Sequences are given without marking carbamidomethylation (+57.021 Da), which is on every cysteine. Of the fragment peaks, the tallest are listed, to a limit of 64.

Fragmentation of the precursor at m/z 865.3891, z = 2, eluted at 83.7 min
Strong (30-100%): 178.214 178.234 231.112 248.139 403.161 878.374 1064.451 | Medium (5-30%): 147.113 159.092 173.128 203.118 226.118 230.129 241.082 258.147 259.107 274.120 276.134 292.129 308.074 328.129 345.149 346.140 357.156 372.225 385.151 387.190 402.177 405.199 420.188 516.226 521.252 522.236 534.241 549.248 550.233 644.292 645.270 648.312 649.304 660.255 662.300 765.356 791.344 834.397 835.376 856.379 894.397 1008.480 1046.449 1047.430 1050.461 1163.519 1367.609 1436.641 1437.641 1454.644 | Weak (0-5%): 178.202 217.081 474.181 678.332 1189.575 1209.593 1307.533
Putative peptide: QFSGFVWSEQEEEK, 99%
Modified residues: none; Calculated monoisotopic mass: 1728.7631 Da; Error: +0.3 ppm; Matched intensity: 56%; Cleavages seen: 11 of 13; Measured neutral mass: 1728.764 Da; Termini: one end was not made by the enzyme; Order taken from the database: Q1-F2
Matched peaks: 147.113 is y1 | 159.092 is imm W | 217.081 is int(SE) | 248.139 is a2 | 258.147 is y2-18 | 259.107 is b2-17 | 274.120 is int(WS) | 276.134 is b2 | 292.129 is int(FSG) | 346.140 is b3-17 | 387.190 is y3-18 | 402.177 is b4-18 | 403.161 is b4-17 | 405.199 is y3 | 420.188 is b4 | 474.181 is int(SEQE) | 516.226 is y4-18 | 534.241 is y4 | 549.248 is b5-18 | 550.233 is b5-17 | 644.292 is y5-18 | 645.270 is y5-17 | 648.312 is b6-18 | 649.304 is b6-17 | 662.300 is y5 | 791.344 is y6 | 834.397 is b7-18 | 835.376 is b7-17 | 856.379 is p-18^2 | 878.374 is y7 | 1046.449 is y8-18 | 1047.430 is y8-17 | 1050.461 is b9-18 | 1064.451 is y8 | 1163.519 is y9 | 1367.609 is y11 | 1436.641 is y12-18 | 1437.641 is y12-18 13C

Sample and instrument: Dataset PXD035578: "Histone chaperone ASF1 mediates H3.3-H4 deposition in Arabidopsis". Species sampled: Arabidopsis thaliana. Sample conditions: strain: Col-0; method: IP-MS, 140 min gradient, Orbitrap. The protein sample was treated with trypsin for digestion. Precursor fragmentation: HCD.